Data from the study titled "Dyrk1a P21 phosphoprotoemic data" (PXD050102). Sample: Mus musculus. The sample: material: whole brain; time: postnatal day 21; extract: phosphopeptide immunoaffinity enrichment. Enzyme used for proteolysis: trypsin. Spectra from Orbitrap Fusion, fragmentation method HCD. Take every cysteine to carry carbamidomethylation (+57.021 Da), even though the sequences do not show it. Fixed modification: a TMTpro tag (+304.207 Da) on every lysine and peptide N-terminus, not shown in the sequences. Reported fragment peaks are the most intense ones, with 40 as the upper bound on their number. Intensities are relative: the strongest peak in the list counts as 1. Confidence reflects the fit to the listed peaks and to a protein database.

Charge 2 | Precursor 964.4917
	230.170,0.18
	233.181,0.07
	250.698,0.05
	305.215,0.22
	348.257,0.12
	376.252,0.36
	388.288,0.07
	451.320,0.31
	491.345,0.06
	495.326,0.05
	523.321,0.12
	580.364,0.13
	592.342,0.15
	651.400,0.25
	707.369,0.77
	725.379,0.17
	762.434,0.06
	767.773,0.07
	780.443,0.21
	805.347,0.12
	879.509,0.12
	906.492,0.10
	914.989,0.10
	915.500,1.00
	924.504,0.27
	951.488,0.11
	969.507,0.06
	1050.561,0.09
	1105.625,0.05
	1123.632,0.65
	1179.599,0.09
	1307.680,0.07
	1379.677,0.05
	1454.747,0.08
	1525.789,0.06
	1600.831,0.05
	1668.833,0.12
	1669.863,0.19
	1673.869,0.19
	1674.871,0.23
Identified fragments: 451.320 is y1, 580.364 is y2, 651.400 is y3, 780.443 is y4, 879.509 is y5, 1123.632 is y7, 376.252 is b1, 523.321 is b2, 805.347 is b4, 762.434 is y4-H2O, 1105.625 is y7-H2O, 1307.680 is y9-H3PO4, 1454.747 is y10-H3PO4, 592.342 is b3-H3PO4, 707.369 is b4-H3PO4, 951.488 is b6-H3PO4, 1050.561 is b7-H3PO4, 1179.599 is b8-H3PO4, 1379.677 is b10-H3PO4, 348.257 is a1, 495.326 is a2, 915.500 is prec-H3PO4^2+, 305.215 is cleaved tag
First choice: AFS(ph)DPFVEAEK
Estimated probability: 99%
Explained intensity: 72%
Bond coverage: 8 of 10
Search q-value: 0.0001
From protein: Heat shock 70 kDa protein 4 (Hspa4, Q61316)
Residues: 74-84
Organism: Mus musculus
Order taken from the database: S3-D4, P5-F6